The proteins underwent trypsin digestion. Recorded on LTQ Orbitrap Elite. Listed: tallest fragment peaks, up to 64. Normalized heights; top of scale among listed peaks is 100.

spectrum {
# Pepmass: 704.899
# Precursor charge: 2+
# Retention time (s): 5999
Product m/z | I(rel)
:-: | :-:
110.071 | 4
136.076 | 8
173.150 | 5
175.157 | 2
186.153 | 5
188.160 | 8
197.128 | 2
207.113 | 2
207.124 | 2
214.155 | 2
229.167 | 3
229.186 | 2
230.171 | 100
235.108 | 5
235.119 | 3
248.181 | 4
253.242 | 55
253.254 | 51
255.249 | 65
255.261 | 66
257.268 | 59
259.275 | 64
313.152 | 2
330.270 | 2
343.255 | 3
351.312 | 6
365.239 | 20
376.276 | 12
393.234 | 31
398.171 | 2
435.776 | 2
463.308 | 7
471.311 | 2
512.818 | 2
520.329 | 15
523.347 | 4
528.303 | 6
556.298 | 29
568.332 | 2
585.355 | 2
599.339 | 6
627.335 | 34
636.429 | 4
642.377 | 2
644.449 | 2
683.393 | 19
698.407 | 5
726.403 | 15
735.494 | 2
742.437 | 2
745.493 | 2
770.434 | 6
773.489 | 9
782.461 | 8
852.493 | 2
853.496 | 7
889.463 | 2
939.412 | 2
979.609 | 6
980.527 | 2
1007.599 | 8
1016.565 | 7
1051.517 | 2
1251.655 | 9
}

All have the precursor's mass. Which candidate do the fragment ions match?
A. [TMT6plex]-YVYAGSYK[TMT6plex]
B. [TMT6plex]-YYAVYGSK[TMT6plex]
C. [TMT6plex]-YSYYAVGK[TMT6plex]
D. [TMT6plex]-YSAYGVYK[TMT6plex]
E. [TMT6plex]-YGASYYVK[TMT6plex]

The answer is B.

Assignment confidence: very strong, 99%
Annotated peaks: 136.076 Imm-Y; 230.171 cleaved tag; 365.239 a1; 376.276 y1; 393.234 b1; 463.308 y2; 520.329 y3; 528.303 a2; 556.298 b2; 599.339 a3; 627.335 b3; 683.393 y4; 698.407 a4; 726.403 b4; 782.461 y5; 853.496 y6; 889.463 b5; 1016.565 y7
Probable co-eluting peptide: [TMT6plex]-K[TMT6plex]GEPHQIEVIFK[TMT6plex]/3 at m/z 704.77, with 523.347 y2; 636.429 y3; 644.449 b2; 735.494 y4; 773.489 b3; 1007.599 b5